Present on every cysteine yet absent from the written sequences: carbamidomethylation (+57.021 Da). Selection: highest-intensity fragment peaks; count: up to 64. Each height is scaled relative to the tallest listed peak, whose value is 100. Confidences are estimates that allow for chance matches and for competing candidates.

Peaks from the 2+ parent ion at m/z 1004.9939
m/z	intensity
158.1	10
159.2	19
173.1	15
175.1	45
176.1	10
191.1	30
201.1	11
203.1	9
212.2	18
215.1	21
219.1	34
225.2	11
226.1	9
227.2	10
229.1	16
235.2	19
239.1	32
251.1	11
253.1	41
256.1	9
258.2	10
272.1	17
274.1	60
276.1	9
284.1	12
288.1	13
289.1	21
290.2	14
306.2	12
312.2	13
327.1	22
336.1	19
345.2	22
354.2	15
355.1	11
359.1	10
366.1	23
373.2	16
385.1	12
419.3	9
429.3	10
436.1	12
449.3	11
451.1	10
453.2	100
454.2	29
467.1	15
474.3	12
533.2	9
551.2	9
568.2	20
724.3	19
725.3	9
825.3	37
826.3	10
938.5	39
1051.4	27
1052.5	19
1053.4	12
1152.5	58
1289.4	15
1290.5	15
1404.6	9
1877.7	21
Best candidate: FATGDIDHTLLTGVDFMR
Est. probability: 0.98
Modifications: none | Theoretical neutral mass: 2007.9724 Da | Mass error: +0.4 ppm | Intensity explained: 44% | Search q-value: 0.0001 | Taxon: Escherichia coli | Precursor neutral mass: 2007.973 Da
Fragment annotation:
175.1 y1
306.2 y2
453.2 y3
568.2 y4
724.3 y6
825.3 y7
938.5 y8
1152.5 y10
1404.6 y12
219.1 b2
158.1 y1-NH3
288.1 y2-H2O
289.1 y2-NH3
436.1 y3-NH3
551.2 y4-NH3
201.1 b2-H2O
359.1 b4-H2O
474.3 b5-H2O
191.1 a2
454.2 y3 13C
725.3 y6 13C
826.3 y7 13C

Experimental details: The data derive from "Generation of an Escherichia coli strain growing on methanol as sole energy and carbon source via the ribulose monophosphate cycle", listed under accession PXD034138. Biological source: Escherichia coli. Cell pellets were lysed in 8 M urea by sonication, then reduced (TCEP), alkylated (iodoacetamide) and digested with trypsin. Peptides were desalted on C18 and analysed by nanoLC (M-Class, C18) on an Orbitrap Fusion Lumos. Sample details: material: cells. Digestion protease: trypsin. Run on Orbitrap Fusion Lumos. The fragment scans are low resolution (about ±0.5 m/z).